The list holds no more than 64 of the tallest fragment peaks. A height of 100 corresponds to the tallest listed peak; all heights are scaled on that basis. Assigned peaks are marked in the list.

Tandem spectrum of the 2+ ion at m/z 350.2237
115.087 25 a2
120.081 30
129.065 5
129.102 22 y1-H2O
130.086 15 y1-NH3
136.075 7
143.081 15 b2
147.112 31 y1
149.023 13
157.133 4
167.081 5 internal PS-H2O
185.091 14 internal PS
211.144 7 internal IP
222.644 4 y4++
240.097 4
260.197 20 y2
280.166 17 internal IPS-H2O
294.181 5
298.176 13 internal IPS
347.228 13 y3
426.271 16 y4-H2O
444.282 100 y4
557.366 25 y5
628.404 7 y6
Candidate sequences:
#1 AAIPSIK, near certain
Modified residues: none | Chemical formula: C32H58N8O9 | Monoisotopic mass: 698.4327 Da | Intensity explained: 84% | Measured neutral mass: 698.433 Da

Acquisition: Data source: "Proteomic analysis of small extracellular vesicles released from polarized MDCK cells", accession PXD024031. In terms of species, the sample is from Canis lupus familiaris. Protease for the digest: trypsin. Which instrument? Q Exactive.